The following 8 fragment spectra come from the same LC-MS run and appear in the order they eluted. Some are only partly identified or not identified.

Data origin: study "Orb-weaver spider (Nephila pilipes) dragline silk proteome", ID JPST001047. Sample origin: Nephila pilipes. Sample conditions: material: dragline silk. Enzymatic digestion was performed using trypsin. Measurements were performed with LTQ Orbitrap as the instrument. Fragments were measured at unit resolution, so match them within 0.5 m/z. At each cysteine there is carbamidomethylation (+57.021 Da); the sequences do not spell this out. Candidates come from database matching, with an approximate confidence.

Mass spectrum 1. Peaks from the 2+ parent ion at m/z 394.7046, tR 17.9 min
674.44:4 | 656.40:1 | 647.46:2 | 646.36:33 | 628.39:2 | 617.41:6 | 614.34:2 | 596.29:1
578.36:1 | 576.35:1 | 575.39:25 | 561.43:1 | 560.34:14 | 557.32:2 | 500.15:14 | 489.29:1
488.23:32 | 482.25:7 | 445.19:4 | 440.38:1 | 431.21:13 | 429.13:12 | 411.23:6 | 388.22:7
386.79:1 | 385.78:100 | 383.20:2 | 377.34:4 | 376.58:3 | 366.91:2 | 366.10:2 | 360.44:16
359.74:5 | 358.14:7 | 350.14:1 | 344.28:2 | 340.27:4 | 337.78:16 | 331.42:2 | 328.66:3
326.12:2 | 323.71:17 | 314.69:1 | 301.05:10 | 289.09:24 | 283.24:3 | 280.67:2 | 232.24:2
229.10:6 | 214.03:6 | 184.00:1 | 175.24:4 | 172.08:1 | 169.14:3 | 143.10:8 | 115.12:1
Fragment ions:
175.24	y1+
229.10	b2+
337.78	y6++
340.27	b3-H2O+
358.14	b3+
360.44	y3+
385.78	precursor-H2O++
411.23	b4-H2O+
429.13	b4+
431.21	y4+
560.34	y5+
561.43	y5+ 13C
614.34	b6+
674.44	y6+
Candidate: NNEAGKR
Est. probability: 0.75
Also possible: anything else (0.25)

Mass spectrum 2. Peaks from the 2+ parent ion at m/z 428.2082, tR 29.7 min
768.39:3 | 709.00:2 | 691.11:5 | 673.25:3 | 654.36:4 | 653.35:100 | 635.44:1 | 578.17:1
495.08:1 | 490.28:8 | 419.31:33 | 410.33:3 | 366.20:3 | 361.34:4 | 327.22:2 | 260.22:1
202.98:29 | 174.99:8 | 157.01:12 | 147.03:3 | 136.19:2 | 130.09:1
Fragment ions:
130.09	y1-NH3+
136.19	imm. Y
147.03	y1+
174.99	a2+
202.98	b2+
260.22	y2+
327.22	y5++
361.34	y3+
366.20	b3+
419.31	precursor-H2O++
490.28	y4+
495.08	b4+
578.17	b5-H2O+
653.35	y5+
654.36	y5+ 13C
691.11	b6-H2O+
768.39	y6+
Candidate: SDYETIK
Est. probability: 0.99
Molecular formula: C37H58N8O15
Theoretical neutral mass: 854.4022 Da
Precursor error: -0.4 ppm
Bond coverage: 6 of 6
Organism: Nephila pilipes
Residues whose order the peaks leave open: none

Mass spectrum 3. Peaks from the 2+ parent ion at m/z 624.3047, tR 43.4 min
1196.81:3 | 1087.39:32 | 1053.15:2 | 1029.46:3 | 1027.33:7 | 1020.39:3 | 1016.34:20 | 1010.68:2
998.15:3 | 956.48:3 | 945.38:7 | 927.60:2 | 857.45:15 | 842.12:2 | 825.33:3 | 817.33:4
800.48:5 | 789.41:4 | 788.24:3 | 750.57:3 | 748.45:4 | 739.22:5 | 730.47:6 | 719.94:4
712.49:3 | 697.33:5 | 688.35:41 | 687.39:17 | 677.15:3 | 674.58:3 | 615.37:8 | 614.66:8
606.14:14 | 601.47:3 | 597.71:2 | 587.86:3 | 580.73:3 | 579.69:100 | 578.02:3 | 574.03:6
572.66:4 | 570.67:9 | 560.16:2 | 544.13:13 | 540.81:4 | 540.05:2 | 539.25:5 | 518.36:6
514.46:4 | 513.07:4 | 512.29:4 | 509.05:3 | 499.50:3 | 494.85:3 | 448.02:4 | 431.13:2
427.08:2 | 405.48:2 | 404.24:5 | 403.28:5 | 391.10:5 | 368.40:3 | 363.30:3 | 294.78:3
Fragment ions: none
Candidate: none found

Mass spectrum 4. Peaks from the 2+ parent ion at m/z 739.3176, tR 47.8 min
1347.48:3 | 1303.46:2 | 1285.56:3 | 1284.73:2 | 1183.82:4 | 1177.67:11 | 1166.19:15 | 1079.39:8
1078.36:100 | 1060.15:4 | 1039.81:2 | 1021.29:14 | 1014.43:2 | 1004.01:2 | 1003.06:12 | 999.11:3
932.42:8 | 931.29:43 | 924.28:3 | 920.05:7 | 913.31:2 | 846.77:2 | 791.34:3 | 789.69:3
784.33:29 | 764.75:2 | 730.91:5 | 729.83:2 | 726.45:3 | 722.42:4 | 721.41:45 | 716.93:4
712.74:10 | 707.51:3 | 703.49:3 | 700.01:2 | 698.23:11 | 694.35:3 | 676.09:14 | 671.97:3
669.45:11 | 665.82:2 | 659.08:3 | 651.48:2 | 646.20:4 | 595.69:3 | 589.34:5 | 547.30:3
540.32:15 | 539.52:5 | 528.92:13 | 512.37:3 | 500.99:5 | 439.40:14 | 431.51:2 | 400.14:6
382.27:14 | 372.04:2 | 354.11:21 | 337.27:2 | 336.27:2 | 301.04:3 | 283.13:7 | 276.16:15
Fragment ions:
276.16	y2+
283.13	b3-H2O+
301.04	b3+
372.04	a4+
382.27	b4-H2O+
400.14	b4+
439.40	y3+
540.32	y4+
547.30	b5+
589.34	y9++
669.45	y5+
676.09	b6-H2O+
694.35	b6+
784.33	y6+
791.34	b7-H2O+
913.31	y7-H2O+
931.29	y7+
932.42	y7+ 13C
1021.29	b9-H2O+
1078.36	y8+
1079.39	y8+ 13C
1177.67	y9+
1285.56	b11-H2O+
1303.46	b11+
Candidate: EGNVFM(ox)DETYTR
Est. probability: 0.99
Molecular formula: C62H92N16O24S
Theoretical neutral mass: 1476.6191 Da
Precursor error: +1.0 ppm
Bond coverage: 9 of 11
Residues whose order the peaks leave open: E1-N3

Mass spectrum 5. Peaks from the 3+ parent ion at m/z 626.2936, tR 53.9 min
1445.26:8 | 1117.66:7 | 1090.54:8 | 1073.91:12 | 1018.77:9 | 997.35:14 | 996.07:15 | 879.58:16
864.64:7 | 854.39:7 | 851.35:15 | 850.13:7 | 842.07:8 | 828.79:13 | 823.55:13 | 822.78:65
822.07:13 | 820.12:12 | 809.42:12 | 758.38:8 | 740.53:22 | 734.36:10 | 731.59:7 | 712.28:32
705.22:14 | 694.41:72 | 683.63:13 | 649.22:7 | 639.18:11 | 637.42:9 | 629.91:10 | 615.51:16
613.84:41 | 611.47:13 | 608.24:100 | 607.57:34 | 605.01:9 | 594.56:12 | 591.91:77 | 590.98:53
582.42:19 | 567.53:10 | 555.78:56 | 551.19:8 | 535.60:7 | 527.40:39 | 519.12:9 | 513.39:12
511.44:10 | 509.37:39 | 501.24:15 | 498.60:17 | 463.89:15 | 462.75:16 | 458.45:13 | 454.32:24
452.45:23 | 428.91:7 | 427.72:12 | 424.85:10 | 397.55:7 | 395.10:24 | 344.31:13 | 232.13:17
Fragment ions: none
Candidate: no confident match

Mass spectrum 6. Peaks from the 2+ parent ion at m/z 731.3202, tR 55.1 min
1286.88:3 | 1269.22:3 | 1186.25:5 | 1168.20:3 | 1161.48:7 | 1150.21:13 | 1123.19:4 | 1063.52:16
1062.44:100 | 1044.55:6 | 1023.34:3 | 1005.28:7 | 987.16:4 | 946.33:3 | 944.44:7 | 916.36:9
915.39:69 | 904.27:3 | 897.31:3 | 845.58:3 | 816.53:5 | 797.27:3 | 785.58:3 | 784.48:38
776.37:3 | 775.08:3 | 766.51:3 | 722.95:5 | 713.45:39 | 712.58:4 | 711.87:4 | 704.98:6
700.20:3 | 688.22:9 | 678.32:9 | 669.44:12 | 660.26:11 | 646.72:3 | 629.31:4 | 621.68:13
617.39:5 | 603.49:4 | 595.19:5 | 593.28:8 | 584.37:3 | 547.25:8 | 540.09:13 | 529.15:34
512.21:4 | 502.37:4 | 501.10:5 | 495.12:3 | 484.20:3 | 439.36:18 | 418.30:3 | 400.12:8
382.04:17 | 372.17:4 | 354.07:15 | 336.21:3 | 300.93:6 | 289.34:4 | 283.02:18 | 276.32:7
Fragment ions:
276.32	y2+
283.02	b3-H2O+
372.17	a4+
382.04	b4-H2O+
400.12	b4+
439.36	y3+
529.15	b5-H2O+
540.09	y4+
547.25	b5+
660.26	b6-H2O+
669.44	y5+
678.32	b6+
776.37	b7-NH3+
784.48	y6+
785.58	y6+ 13C
897.31	y7-H2O+
904.27	b8-H2O+
915.39	y7+
916.36	y7+ 13C
1005.28	b9-H2O+
1023.34	b9+
1044.55	y8-H2O+
1062.44	y8+
1063.52	y8+ 13C
1161.48	y9+
Candidate: EGNVFMDETYTR
Est. probability: 0.99
Molecular formula: C62H92N16O23S
Theoretical neutral mass: 1460.6242 Da
Precursor error: +1.1 ppm
Bond coverage: 8 of 11
Residues whose order the peaks leave open: E1-N3, T11-R12

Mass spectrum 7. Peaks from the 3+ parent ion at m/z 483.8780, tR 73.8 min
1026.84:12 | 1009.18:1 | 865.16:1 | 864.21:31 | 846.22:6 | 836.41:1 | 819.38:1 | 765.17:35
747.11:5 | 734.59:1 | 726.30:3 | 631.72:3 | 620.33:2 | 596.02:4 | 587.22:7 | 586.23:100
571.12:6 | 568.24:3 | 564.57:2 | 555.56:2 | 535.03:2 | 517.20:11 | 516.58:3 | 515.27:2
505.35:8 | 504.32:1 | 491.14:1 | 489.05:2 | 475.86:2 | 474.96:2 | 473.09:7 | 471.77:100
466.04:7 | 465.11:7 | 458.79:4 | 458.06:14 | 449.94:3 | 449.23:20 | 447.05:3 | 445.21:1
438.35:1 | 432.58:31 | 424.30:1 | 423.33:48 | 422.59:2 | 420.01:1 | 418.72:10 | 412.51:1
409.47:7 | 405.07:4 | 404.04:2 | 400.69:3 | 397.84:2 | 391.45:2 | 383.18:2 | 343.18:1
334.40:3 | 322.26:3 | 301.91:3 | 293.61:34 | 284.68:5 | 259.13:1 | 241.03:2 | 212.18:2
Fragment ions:
241.03	b2-H2O+
293.61	y4++
322.26	y2+
400.69	y6++
404.04	b3-H2O+
423.33	y3+
424.30	y3+ 13C
432.58	b7++
449.23	y7-H2O++
458.06	y7++
517.20	b4-H2O+
568.24	y4-H2O+
586.23	y4+
587.22	y4+ 13C
765.17	b6+
864.21	b7+
865.16	b7+ 13C
Candidate: EEYIDDVYTM(ox)R
Est. probability: 0.99
Molecular formula: C62H92N14O24S
Theoretical neutral mass: 1448.6130 Da
Precursor error: -0.5 ppm
Bond coverage: 6 of 10
Organism: Nephila pilipes
Residues whose order the peaks leave open: E1-I4, M10-R11

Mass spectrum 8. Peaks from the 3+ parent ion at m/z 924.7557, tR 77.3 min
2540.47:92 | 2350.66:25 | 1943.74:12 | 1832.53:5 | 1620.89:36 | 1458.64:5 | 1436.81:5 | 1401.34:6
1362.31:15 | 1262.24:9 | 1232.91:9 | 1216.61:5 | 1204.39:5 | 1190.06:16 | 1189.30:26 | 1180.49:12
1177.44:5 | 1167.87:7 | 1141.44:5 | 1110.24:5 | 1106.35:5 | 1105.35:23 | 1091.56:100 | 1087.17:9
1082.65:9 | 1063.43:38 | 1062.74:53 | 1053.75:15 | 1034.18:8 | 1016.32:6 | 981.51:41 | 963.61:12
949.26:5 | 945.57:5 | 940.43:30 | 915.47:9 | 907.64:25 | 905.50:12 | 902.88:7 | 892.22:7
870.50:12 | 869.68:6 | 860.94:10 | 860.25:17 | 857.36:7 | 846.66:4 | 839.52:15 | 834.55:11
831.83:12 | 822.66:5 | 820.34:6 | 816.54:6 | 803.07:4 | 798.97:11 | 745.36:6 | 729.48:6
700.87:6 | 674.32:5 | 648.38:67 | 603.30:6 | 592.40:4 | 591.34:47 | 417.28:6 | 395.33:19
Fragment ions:
395.33	y3+
591.34	y5+
592.40	y5+ 13C
648.38	y6+
798.97	y16++
831.83	b21++
834.55	y17++
860.25	b22++
892.22	b11+
905.50	y19++
940.43	y8+
945.57	b12-H2O+
963.61	b12+
981.51	b24++
1016.32	b13-H2O+
1034.18	b13+
1053.75	y9+
1062.74	b25++
1082.65	b26-H2O++
1091.56	b26++
1105.35	b14+
1106.35	b14+ 13C
1180.49	b28-H2O++
1189.30	b28++
1204.39	y27++
1232.91	y28++
1262.24	b29-H2O++
1458.64	b19-H2O+
1943.74	b24-H2O+
Candidate: SGYGPGSGSAAAAAAGEGGEGGIEYGPVYGR
Est. probability: 0.99
Molecular formula: C118H174N34O44
Theoretical neutral mass: 2771.2423 Da
Precursor error: +1.1 ppm
Bond coverage: 14 of 30
Organism: Nephila pilipes
Residues whose order the peaks leave open: S1-Y3, P5-A11, G16-G21, P27-V28, Y29-R31